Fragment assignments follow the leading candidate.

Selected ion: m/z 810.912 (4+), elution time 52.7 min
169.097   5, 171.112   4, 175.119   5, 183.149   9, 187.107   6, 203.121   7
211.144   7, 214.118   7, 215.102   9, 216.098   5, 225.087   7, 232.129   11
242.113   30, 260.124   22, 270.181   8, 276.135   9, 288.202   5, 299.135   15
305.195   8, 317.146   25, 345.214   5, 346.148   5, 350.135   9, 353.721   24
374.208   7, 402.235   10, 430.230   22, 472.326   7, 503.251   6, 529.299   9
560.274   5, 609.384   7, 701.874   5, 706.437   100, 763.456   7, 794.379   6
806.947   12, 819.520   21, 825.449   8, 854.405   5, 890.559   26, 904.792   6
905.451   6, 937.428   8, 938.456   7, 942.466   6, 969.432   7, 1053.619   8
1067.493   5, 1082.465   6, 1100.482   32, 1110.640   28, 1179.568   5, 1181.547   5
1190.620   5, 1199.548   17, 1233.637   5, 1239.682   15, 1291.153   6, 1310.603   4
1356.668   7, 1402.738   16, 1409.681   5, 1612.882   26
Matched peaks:
175.119 y1+ +R
288.202 y2+ +L
472.326 y4+ +AI
609.384 y5+ +H
305.195 y5++
706.437 y6+ +P
353.721 y6++
819.520 y7+ +L
890.559 y8+ +A
1053.619 y9+ +Y
1110.640 y10+ +G
1239.682 y11+ +E
1402.738 y12+ +Y
701.874 y12++
1612.882 y14+ +PI
806.947 y14++
1233.637 y23++
1291.153 y24++ +D
1356.668 y25++ +M
904.792 y25+++
260.124 b2+ +(+57.02)-TT
317.146 b3+ +G
430.230 b4+ +I
529.299 b5+ +V
242.113 b2-H2O+
299.135 b3-H2O+
854.405 b17-H2O++
232.129 a2+
402.235 a4+
171.112 int. GI
183.149 int. PI-CO
211.144 int. PI
270.181 int. GIV
350.135 int. YEG
374.208 int. PIY
503.251 int. PIYE
560.274 int. PIYEG
Potential peptides:
#1 (+57.02)-TTGIVMDSGDGVTHTVPIYEGYALPHAILR, 75%
Observed mass: 3239.619 Da

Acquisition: The sample derives from Homo sapiens. Experimental condition: strain: HEK-293T; material: cells; genotype: Flag empty vector; treatment: anti-Flag immunoprecipitation; time: 48 h after transfection; extract: Flag M2-agarose pull-down, SDS-PAGE. Proteolytic enzyme: trypsin. Setup: Orbitrap Fusion Lumos, HCD.